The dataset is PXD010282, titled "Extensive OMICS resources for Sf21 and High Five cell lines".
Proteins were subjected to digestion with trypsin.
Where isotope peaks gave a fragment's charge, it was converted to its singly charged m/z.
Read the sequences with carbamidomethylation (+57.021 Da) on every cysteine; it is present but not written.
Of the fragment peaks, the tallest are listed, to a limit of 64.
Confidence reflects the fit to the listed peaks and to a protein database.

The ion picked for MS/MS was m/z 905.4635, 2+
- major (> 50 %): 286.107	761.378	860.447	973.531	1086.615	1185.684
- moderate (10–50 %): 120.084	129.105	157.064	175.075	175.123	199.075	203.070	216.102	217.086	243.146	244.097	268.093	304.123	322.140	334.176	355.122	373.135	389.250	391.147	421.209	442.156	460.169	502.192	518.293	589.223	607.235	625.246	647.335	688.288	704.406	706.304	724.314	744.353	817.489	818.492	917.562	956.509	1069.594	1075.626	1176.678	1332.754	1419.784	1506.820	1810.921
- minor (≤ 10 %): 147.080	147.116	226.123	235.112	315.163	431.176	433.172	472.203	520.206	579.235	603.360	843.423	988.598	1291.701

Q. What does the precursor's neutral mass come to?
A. In daltons, 1808.912, from (m/z − 1.00728) × 2.

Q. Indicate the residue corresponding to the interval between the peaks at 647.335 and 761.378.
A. Peak-to-peak difference 114.043; matches asparagine (N), residue mass 114.043.

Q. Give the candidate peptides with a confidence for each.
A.
- SSESSFVILVNEENKK | 99%

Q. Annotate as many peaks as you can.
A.
| m/z | ion |
|---|---|
| 243.146 | internal NK |
| 322.140 | internal SSF |
| 334.176 | internal SFV |
| 373.135 | b4-H2O |
| 389.250 | y3 |
| 391.147 | b4 |
| 421.209 | internal SSFV |
| 460.169 | b5-H2O |
| 472.203 | internal VNEE |
| 518.293 | y4 |
| 607.235 | b6-H2O |
| 625.246 | b6 |
| 647.335 | y5 |
| 706.304 | b7-H2O |
| 724.314 | b7 |
| 744.353 | y6-NH3 |
| 761.378 | y6 |
| 843.423 | y7-NH3 |
| 860.447 | y7 |
| 956.509 | y8-NH3 |
| 973.531 | y8 |
| 1069.594 | y9-NH3 |
| 1086.615 | y9 |
| 1185.684 | y10 |
| 1332.754 | y11 |
| 1419.784 | y12 |
| 1506.820 | y13 |

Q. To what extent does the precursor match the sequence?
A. With a calculated m/z of 905.4651, the error comes to -1.7 ppm.